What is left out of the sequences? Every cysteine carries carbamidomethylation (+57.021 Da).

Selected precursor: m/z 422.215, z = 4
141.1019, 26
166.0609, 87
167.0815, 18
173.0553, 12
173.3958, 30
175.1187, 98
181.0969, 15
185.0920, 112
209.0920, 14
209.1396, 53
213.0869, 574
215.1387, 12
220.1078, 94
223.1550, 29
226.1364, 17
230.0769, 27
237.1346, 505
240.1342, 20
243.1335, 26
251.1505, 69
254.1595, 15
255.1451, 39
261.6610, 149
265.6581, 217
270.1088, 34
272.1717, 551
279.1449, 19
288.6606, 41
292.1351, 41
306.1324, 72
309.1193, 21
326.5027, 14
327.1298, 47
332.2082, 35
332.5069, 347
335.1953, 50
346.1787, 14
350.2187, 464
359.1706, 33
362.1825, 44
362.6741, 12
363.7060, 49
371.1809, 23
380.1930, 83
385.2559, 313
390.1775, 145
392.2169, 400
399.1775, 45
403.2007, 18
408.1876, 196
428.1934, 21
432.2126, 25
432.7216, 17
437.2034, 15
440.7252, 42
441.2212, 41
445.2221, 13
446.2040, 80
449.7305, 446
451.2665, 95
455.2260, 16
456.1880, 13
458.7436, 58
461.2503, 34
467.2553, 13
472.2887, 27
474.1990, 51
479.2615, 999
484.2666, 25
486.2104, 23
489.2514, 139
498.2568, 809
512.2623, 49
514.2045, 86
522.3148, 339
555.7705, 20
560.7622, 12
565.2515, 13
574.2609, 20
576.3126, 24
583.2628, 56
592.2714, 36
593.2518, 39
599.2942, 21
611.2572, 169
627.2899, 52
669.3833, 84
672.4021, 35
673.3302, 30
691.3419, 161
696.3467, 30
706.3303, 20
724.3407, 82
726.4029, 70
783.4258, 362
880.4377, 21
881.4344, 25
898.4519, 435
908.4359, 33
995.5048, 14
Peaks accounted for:
175.1187 → y1 +R
272.1717 → y2 +P
385.2559 → y3 +I
522.3148 → y4 +H
261.6610 → y4^2
669.3833 → y5 +F
335.1953 → y5^2
726.4029 → y6 +G
363.7060 → y6^2
783.4258 → y7 +G
392.2169 → y7^2
898.4519 → y8 +D
449.7305 → y8^2
995.5048 → y9 +P
498.2568 → y9^2
332.5069 → y9^3
555.7705 → y10^2 +D
403.2007 → y11^3 +P
237.1346 → b2 +VH
350.2187 → b3 +L
479.2615 → b4 +E
240.1342 → b4^2
576.3126 → b5 +P
288.6606 → b5^2
691.3419 → b6 +D
254.1595 → y2-18
255.1451 → y2-17
880.4377 → y8-18
881.4344 → y8-17
440.7252 → y8-18^2
441.2212 → y8-17^2
489.2514 → y9-18^2
332.2082 → b3-18
461.2503 → b4-18
673.3302 → b6-18
209.1396 → a2
451.2665 → a4
173.0553 → int DG
185.0920 → int PD-28
213.0869 → int PD
215.1387 → int LE-28
223.1550 → int HL-28
230.0769 → int DGG
243.1335 → int LE
251.1505 → int HL
270.1088 → int PDG
327.1298 → int PDGG
362.1825 → int HLE-18
380.1930 → int HLE
399.1775 → int GGFH
474.1990 → int PDGGF
611.2572 → int PDGGFH
Assignment: VHLEPDPDGGFHIPR
Confidence: 99%
Runners-up: none in contention
Modifications: none; Calculated monoisotopic mass: 1684.8322 Da; Bonds covered: 13 of 14; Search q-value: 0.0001; Source protein: Peroxiredoxin OsmC (osmC, A0A0D8FQ95); Location: 85-99; Order not fixed by the main ion series: V1-H2

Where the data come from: Source species: Ferrimicrobium acidiphilum DSM 19497. Sample conditions: run type: fraction series; strain: DSM 19497; material: cells; fraction: basic reverse phase fraction 08. The sample was digested using trypsin. The fragmentation method was HCD, and the measurements were made on Orbitrap Fusion.